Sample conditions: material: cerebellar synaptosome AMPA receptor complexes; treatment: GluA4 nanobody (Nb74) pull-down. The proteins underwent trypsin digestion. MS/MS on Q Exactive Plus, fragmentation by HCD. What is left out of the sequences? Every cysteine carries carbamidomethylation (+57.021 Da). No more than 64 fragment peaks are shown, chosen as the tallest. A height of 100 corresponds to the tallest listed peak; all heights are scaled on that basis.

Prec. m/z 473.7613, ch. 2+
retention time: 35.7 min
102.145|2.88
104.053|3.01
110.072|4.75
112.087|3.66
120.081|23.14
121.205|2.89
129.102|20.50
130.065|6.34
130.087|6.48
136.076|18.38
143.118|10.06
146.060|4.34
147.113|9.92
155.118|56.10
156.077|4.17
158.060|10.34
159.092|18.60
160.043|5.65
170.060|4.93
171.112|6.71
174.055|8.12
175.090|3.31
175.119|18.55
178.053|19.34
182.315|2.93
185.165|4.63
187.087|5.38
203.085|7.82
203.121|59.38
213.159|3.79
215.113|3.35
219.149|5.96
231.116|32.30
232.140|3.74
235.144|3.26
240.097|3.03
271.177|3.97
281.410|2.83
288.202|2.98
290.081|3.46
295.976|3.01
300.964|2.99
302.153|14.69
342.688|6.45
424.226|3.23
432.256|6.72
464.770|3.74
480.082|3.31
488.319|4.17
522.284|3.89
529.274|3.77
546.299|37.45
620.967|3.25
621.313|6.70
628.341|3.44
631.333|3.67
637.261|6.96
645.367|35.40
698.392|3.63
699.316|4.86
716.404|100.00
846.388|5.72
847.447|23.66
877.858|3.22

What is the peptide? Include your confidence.
VMAVNSLGR (confidence 0.99)

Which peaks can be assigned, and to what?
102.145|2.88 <n/a>
104.053|3.01 <Imm-M>
110.072|4.75 <n/a>
112.087|3.66 <Imm-R-NH3>
120.081|23.14 <n/a>
121.205|2.89 <n/a>
129.102|20.50 <n/a>
130.065|6.34 <n/a>
130.087|6.48 <n/a>
136.076|18.38 <n/a>
143.118|10.06 <AV-CO internal>
146.060|4.34 <n/a>
147.113|9.92 <n/a>
155.118|56.10 <n/a>
156.077|4.17 <n/a>
158.060|10.34 <n/a>
159.092|18.60 <n/a>
160.043|5.65 <n/a>
170.060|4.93 <n/a>
171.112|6.71 <AV internal>
174.055|8.12 <n/a>
175.090|3.31 <MA-CO internal>
175.119|18.55 <y1>
178.053|19.34 <n/a>
182.315|2.93 <n/a>
185.165|4.63 <n/a>
187.087|5.38 <n/a>
203.085|7.82 <MA internal>
203.121|59.38 <a2>
213.159|3.79 <n/a>
215.113|3.35 <y2-NH3>
219.149|5.96 <n/a>
231.116|32.30 <b2>
232.140|3.74 <y2>
235.144|3.26 <n/a>
240.097|3.03 <n/a>
271.177|3.97 <n/a>
281.410|2.83 <n/a>
288.202|2.98 <n/a>
290.081|3.46 <n/a>
295.976|3.01 <n/a>
300.964|2.99 <n/a>
302.153|14.69 <b3>
342.688|6.45 <n/a>
424.226|3.23 <y8²⁺>
432.256|6.72 <y4>
464.770|3.74 <n/a>
480.082|3.31 <n/a>
488.319|4.17 <n/a>
522.284|3.89 <n/a>
529.274|3.77 <y5-NH3>
546.299|37.45 <y5>
620.967|3.25 <n/a>
621.313|6.70 <n/a>
628.341|3.44 <y6-NH3>
631.333|3.67 <n/a>
637.261|6.96 <n/a>
645.367|35.40 <y6>
698.392|3.63 <y7-H2O>
699.316|4.86 <n/a>
716.404|100.00 <y7>
846.388|5.72 <n/a>
847.447|23.66 <y8>
877.858|3.22 <n/a>

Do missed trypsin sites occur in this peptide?
No site was missed.